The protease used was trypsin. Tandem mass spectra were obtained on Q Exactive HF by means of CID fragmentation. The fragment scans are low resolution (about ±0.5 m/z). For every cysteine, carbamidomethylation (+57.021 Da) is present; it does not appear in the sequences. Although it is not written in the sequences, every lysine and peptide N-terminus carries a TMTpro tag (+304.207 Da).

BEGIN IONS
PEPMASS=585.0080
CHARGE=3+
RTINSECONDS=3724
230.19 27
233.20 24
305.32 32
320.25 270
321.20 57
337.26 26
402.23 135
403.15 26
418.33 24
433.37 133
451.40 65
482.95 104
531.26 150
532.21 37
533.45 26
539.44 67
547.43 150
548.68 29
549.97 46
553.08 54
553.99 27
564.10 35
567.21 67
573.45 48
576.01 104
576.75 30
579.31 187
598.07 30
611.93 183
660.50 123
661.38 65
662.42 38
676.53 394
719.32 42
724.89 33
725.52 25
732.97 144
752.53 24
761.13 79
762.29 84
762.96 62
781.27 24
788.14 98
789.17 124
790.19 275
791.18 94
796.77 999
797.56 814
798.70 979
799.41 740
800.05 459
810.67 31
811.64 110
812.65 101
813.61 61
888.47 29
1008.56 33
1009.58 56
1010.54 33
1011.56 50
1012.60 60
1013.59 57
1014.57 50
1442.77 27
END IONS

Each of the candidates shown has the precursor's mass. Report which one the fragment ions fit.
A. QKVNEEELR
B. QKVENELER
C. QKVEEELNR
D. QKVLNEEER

Option C.

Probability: 99%
Assigned peaks: 402.23 -> y_3 +LNR, 531.26 -> y_4 +E, 660.50 -> y_5 +E, 789.17 -> y_6 +E, 888.47 -> y_7 +V, 482.95 -> b_3^2 +QKV, 547.43 -> b_4^2 +E, 611.93 -> b_5^2 +E, 676.53 -> b_6^2 +E, 732.97 -> b_7^2 +L, 790.19 -> b_8^2 +N, 433.37 -> b_1 or b_2^2, 579.31 -> p-H2O^3, 403.15 -> y_3 iso1, 532.21 -> y_4 iso1, 661.38 -> y_5 iso1